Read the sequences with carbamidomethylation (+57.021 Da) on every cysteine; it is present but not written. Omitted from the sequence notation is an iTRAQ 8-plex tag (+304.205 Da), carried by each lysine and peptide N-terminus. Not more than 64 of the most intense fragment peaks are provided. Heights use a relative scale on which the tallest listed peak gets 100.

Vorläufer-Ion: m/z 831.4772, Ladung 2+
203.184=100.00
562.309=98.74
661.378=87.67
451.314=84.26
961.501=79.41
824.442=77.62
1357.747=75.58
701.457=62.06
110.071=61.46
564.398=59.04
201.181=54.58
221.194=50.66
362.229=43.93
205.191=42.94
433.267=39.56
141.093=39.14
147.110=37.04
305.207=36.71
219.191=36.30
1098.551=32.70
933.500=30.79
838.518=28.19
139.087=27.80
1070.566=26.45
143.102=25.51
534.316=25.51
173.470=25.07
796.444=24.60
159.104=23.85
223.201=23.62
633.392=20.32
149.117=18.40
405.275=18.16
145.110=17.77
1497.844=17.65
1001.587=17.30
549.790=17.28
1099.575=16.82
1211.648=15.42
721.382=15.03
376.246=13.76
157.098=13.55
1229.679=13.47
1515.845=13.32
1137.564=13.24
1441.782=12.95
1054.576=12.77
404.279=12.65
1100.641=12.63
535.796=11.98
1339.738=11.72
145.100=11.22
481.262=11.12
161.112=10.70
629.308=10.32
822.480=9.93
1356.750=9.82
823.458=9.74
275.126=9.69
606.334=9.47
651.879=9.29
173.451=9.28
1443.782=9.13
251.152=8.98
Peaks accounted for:
- 451.314: y1 +K
- 564.398: y2 +L
- 701.457: y3 +H
- 838.518: y4 +H
- 1001.587: y5 +Y
- 1100.641: y6 +V
- 1229.679: y7 +E
- 362.229: b1 +G
- 433.267: b2 +A
- 562.309: b3 +E
- 661.378: b4 +V
- 824.442: b5 +Y
- 961.501: b6 +H
- 481.262: b6^2
- 1098.551: b7 +H
- 549.790: b7^2
- 1211.648: b8 +L
- 606.334: b8^2
- 405.275: a2
- 534.316: a3
- 796.444: a5
- 933.500: a6
- 1070.566: a7
- 822.480: precursor-H2O^2
- 110.071: H immonium
Assignment: GAEVYHHLK
Estimated confidence: firm, 99%
Theoretical neutral mass: 1660.9510 Da | Error: -6.7 ppm | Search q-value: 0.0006 | Specificity: one end was not made by the enzyme

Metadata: organism=Sus scrofa domesticus. Protein cleavage by trypsin. Data were collected with HCD fragmentation on Orbitrap Fusion.